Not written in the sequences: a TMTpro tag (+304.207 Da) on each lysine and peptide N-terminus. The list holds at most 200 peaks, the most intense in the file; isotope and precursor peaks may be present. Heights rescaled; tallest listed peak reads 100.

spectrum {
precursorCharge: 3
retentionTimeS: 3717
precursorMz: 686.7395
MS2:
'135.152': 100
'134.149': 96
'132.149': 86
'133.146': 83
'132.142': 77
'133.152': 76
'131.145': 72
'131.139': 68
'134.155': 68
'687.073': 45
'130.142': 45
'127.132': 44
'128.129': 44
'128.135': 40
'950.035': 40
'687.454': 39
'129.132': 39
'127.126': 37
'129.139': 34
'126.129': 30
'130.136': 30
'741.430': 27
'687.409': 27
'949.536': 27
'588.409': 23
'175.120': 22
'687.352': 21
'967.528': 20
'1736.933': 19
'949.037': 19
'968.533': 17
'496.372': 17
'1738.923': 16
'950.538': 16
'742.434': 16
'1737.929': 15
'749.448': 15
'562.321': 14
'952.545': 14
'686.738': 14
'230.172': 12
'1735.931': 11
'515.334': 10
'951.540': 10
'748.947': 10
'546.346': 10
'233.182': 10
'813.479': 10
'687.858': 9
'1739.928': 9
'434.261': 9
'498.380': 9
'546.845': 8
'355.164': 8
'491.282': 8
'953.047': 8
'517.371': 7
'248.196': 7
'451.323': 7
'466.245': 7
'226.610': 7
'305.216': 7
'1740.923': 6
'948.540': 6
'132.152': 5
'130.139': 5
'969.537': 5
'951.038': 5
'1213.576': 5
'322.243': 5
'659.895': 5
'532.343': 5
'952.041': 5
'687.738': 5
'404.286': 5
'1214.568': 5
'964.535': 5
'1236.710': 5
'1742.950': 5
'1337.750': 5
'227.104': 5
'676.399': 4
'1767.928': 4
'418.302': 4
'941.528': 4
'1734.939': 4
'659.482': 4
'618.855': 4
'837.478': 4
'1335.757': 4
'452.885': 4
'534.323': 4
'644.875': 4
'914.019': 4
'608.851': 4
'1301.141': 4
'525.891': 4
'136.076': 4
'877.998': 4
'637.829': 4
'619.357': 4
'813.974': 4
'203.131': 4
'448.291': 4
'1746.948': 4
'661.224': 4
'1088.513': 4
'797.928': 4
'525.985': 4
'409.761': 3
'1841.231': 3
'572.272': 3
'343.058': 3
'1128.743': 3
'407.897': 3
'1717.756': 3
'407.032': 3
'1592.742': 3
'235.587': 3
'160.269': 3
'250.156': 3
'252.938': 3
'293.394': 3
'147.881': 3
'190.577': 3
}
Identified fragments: reporter ion (126.129) | reporter ion (127.126) | reporter ion (127.132) | reporter ion (128.129) | reporter ion (128.135) | reporter ion (129.132) | reporter ion (129.139) | reporter ion (130.136) | reporter ion (130.139) | reporter ion (130.142) | reporter ion (131.139) | reporter ion (131.145) | reporter ion (132.142) | reporter ion (132.149) | reporter ion (132.152) | reporter ion (133.146) | reporter ion (133.152) | reporter ion (134.149) | reporter ion (134.155) | reporter ion (135.152) | y1 (175.120) | intact tag (305.216) | internal PEQ (355.164) | b1 (434.261) | b2 (491.282) | y4 (515.334) | a3 (534.323) | b5^2 (546.346) | b5^2 M+1 (546.845) | b3 (562.321) | parent^3 (686.738) | y6 (741.430) | y6 M+1 (742.434) | y10^2 (748.947) | y10^2 M+1 (749.448) | y8 (967.528) | y8 M+1 (968.533) | y8 M+2 (969.537)
What it could be:
1) EGAPKPEPEQVIR (99%)
Modified residues: only the fixed ones | Formula: C79[13C]14H154N20[15N]4O27 | Error: +9.7 ppm | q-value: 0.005 | Species: Mus musculus | Measured neutral mass: 2057.197 Da | Residues the ladder does not order: P4-K5, P6-E7, P8-E9, Q10-I12

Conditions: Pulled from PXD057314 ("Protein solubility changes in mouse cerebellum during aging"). The sample is from Mus musculus. Sample conditions: run type: fraction series; material: cerebellum; fraction: 54. The peptides come from proteins digested with trypsin. The instrument in this experiment was Orbitrap Exploris 480; ions were fragmented by HCD.